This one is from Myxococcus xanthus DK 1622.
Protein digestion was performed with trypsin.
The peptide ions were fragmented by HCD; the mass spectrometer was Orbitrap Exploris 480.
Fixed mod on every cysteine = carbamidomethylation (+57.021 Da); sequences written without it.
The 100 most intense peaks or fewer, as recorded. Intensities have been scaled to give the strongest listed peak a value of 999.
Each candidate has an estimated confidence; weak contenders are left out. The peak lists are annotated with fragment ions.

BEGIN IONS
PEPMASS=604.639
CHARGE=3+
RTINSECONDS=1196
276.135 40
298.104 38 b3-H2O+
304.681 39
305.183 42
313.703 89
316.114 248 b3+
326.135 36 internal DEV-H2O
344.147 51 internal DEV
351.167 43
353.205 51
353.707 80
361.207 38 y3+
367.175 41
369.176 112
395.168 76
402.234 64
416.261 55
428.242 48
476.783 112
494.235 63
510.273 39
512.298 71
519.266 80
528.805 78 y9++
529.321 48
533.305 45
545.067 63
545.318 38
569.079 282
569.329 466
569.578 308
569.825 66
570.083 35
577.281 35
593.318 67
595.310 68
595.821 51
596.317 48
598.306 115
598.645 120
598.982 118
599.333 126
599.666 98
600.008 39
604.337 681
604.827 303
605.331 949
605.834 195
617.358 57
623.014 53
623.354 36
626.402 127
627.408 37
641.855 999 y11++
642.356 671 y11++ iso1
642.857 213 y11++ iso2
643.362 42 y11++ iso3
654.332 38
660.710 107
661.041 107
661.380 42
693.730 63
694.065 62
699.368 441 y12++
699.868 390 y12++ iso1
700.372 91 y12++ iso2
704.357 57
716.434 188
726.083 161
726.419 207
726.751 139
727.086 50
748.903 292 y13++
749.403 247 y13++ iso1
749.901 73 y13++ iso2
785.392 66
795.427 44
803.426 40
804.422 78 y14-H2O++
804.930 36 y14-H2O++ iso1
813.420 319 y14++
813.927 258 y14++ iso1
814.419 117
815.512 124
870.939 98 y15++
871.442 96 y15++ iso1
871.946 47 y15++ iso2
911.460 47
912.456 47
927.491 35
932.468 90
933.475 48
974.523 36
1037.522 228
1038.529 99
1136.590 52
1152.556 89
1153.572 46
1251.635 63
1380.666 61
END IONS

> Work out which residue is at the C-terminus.
K (lysine).

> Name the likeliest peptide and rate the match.
- ADEVDPETRPVLEDVK - very high, 99%

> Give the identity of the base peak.
It is y11++ at m/z 641.855: the last 11 residues (PETRPVLEDVK), charge 2+.